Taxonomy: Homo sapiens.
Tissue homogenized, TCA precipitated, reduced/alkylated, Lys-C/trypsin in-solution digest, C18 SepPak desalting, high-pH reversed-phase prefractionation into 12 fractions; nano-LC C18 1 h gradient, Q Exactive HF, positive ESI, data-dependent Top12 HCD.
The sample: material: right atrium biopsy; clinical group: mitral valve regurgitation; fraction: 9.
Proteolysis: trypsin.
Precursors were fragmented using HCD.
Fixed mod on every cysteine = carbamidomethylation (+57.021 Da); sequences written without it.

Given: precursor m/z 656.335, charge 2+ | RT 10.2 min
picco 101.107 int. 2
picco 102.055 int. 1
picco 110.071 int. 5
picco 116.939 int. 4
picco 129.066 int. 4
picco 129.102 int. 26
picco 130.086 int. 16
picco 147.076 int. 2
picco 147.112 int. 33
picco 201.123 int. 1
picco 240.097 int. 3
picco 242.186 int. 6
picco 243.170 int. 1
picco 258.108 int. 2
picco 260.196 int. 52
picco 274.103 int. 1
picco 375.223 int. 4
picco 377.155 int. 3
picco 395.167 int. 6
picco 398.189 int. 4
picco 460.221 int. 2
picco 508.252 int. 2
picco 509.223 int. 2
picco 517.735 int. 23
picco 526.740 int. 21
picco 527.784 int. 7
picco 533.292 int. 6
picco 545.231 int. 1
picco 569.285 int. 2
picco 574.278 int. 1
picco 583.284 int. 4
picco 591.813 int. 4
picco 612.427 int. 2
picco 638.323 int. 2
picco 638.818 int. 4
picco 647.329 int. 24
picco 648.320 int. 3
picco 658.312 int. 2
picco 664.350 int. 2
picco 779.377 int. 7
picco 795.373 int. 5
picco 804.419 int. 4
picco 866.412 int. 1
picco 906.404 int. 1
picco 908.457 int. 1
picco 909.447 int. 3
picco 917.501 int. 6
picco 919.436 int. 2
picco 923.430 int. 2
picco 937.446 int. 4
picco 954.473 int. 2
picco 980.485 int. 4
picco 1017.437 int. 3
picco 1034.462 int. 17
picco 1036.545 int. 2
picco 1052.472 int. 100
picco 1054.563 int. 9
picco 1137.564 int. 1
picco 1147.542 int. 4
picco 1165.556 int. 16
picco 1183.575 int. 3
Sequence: EQHLRDSADLK (prob. 0.99)
Modified residues: none
Elemental formula: C54H90N18O20
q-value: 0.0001
Organism: Homo sapiens
Observed mass: 1310.655 Da
Assignments: 101.107 imm(K), 102.055 a1, 110.071 imm(H), 129.102 y1-H2O, 130.086 y1-NH3, 147.112 y1, 240.097 b2-H2O, 242.186 y2-H2O, 243.170 y2-NH3, 258.108 b2, 260.196 y2, 274.103 int DSA, 375.223 y3, 377.155 b3-H2O, 395.167 b3, 460.221 b8-H2O^2+, 508.252 b4, 517.735 b9-H2O^2+, 526.740 b9^2+, 527.784 y9^2+, 533.292 y5, 574.278 b10-H2O^2+, 583.284 b10^2+, 591.813 y10^2+, 647.329 precursor-H2O^2+, 648.320 y6, 664.350 b5, 779.377 b6, 804.419 y7, 866.412 b7, 909.447 a8, 917.501 y8, 919.436 b8-H2O, 937.446 b8, 1034.462 b9-H2O, 1036.545 y9-H2O, 1052.472 b9, 1054.563 y9, 1137.564 a10, 1147.542 b10-H2O, 1165.556 b10